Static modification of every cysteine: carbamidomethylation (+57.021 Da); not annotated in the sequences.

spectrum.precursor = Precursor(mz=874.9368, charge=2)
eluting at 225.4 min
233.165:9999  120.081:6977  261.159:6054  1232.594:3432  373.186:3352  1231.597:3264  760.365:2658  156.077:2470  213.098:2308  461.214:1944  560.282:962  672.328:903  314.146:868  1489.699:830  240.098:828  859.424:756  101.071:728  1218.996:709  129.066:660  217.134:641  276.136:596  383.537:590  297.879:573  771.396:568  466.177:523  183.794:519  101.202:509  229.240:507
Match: [Acetyl]-FLSQPFQVAEVFTGH
Estimated probability: 99%
Mass error: +1.2 ppm
Intensity explained: 56%
Cleavages seen: 8 of 14
From protein: ATP synthase F(1) complex subunit beta, mitochondrial (ATP5F1B, P06576)
Location: 463-477
Protein's organism: Homo sapiens
Precursor neutral mass: 1747.859 Da
Fragment annotation: 156.077 -> y1, 213.098 -> y2, 314.146 -> y3, 461.214 -> y4, 560.282 -> y5, 760.365 -> y7, 859.424 -> y8, 1231.597 -> y11, 771.396 -> y14-H2O++, 276.136 -> internal-FQ, 373.186 -> internal-QPF, 101.071 -> immonium Q, 120.081 -> immonium F, 1232.594 -> y11 13C

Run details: The sample was prepared from Homo sapiens. Conditions of this sample: material: formalin-fixed paraffin-embedded tumor tissue; clinical group: diffuse large B-cell lymphoma; mixed: patient tumor and super-SILAC cell line standard; extract: tryptic peptides, strong anion exchange fractionation. The peptide ions were fragmented by HCD.